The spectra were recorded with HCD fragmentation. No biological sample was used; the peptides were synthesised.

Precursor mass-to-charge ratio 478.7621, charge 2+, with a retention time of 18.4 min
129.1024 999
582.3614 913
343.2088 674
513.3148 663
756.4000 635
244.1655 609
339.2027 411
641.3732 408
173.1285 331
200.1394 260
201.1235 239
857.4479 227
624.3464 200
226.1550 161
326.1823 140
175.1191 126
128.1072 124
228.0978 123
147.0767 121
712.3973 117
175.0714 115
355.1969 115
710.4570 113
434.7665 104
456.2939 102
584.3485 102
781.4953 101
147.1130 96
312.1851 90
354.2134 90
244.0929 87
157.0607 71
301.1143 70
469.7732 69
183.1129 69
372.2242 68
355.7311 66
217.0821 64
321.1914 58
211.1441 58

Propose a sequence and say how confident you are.
VTDQGIPAR
Assignment confidence: 0.99
Close rivals: none found

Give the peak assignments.
343.2088 y3, 513.3148 y5, 756.4000 y7, 339.2027 int. GIPA, 641.3732 y6, 173.1285 a2, 201.1235 b2, 857.4479 y8, 624.3464 y6-17, 326.1823 y3-17, 175.1191 y1, 456.2939 y4, 244.0929 int. DQ, 301.1143 int. DQG, 183.1129 b2-18, 217.0821 int. TD, 321.1914 y6(2+), 211.1441 int. IP
Probably co-isolated: SSAKPIQPK (2+, m/z 478.28): 147.1130 y1, 175.0714 b2, 244.1655 y2, 372.2242 y3, 582.3614 y5, 710.4570 y6, 712.3973 b7, 781.4953 y7